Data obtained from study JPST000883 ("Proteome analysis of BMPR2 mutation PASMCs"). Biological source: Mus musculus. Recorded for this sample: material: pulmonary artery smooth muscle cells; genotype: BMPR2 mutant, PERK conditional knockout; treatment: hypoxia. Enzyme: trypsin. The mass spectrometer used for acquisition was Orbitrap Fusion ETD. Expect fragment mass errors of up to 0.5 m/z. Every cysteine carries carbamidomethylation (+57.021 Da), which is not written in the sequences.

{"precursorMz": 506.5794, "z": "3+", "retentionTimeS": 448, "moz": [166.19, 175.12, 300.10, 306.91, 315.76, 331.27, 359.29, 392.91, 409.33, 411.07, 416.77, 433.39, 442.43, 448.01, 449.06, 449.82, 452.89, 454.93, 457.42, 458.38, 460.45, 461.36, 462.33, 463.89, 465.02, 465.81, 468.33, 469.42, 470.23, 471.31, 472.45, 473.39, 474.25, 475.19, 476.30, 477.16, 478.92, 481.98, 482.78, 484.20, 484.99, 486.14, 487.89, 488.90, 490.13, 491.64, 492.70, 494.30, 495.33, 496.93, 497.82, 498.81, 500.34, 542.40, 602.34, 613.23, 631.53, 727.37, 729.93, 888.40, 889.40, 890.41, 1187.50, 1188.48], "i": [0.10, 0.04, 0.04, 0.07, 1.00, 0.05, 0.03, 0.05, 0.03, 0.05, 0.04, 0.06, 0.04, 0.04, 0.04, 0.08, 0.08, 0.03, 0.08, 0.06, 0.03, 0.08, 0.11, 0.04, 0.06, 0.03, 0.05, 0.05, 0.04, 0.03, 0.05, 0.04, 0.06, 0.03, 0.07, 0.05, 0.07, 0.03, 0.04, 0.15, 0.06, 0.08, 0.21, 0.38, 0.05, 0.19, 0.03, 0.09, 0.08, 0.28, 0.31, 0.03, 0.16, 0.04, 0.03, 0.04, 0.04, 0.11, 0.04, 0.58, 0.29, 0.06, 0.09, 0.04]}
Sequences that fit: {"RGTQVCADPSDRR": "90%"}
Mods: only the fixed ones; Chemical formula: C58H100N24O22S; Precursor mass error: -0.1 ppm; Explained intensity: 45%; Bond coverage: 5 of 12; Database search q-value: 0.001; Residues whose order the peaks leave open: R1-T3, Q4-V5, C6-D8, P9-D11
What each peak is:
mz,ion
315.76,y5++
888.40,b8+
488.90,y8++
889.40,b8+ 13C
484.20,b9-H2O++
727.37,y6-H2O+
166.19,y2++
1187.50,b11+
331.27,y2+
1188.48,b11+ 13C
542.40,b5+
175.12,y1+
602.34,y10++